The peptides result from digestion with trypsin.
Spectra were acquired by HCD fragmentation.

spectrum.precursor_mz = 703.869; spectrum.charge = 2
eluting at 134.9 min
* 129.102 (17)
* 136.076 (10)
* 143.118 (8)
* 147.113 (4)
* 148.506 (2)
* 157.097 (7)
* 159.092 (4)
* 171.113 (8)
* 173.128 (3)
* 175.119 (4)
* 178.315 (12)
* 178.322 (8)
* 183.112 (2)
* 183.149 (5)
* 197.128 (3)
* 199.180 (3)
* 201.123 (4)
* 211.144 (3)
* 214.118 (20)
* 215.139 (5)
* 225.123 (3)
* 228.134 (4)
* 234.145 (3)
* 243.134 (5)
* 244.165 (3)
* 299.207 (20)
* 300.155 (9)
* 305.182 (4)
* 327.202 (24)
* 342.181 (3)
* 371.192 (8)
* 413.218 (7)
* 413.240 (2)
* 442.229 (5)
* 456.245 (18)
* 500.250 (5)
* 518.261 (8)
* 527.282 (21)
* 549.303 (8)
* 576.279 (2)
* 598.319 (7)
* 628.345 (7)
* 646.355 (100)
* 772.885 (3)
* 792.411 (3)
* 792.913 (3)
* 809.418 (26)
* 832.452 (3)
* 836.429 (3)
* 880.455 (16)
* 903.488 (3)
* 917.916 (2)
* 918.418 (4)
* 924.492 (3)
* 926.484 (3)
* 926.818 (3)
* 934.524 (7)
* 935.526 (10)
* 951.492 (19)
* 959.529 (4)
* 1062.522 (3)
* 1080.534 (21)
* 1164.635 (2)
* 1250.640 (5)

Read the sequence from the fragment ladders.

The 2+ precursor ion, m/z 703.869, has neutral mass 1405.723 Da.

With water plus a proton (19.018) as the starting point, the y ladder from the C-terminus reads:
y1 147.113: +128.095 = K
y2 234.145: +87.032 = S
y3 305.182: +71.037 = A
y5 549.303: +244.121 = a gap that could be F + P, or L/I + M
y6 646.355: +97.052 = P
y7 809.418: +163.063 = Y
y8 880.455: +71.037 = A
y9 951.492: +71.037 = A
y10 1080.534: +129.042 = E
y12 1250.640: +170.106 = a gap that could be A + V, or G + L/I
End of the y ladder to MH+: 156.09 = a gap that could be R, or G + V

The b ions, taken from the N-terminus, build up from a proton (1.007):
b ion 157.097: +156.090 = a gap that could be R, or G + V
b ion 214.118: +57.021 = G
b ion 327.202: +113.084 = L/I
b ion 456.245: +129.043 = E
b ion 527.282: +71.037 = A
b ion 598.319: +71.037 = A

Together the steps give (156.090 Da)GLEAAYP(244.121 Da)ASK, with each open stretch written as its mass. Any L could be I.

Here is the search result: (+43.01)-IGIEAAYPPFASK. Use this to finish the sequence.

156.090 Da is (+43.01)-I, whose residues add up to 156.090.
244.121 Da is PF, whose residues add up to 244.121.
The whole peptide comes to 1405.724 Da, against 1405.723 measured.

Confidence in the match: highly likely, 90%
Annotated peaks:
| m/z | ion |
|---|---|
| 129.102 | a1 |
| 136.076 | Y immonium |
| 143.118 | internal GI-CO |
| 147.113 | y1 |
| 157.097 | b1 |
| 171.113 | internal GI |
| 214.118 | b2 |
| 215.139 | internal IE-CO |
| 225.123 | internal IE-H2O |
| 234.145 | y2 |
| 243.134 | internal IE |
| 299.207 | a3 |
| 300.155 | internal GIE |
| 305.182 | y3 |
| 327.202 | b3 |
| 342.181 | internal PPF |
| 371.192 | internal GIEA |
| 413.218 | internal PPFA |
| 456.245 | b4 |
| 500.250 | internal PPFAS |
| 527.282 | b5 |
| 549.303 | y5 |
| 598.319 | b6 |
| 628.345 | y6-H2O |
| 646.355 | y6 |
| 809.418 | y7 |
| 880.455 | y8 |
| 951.492 | y9 |
| 1062.522 | y10-H2O |
| 1080.534 | y10 |
| 1250.640 | y12 |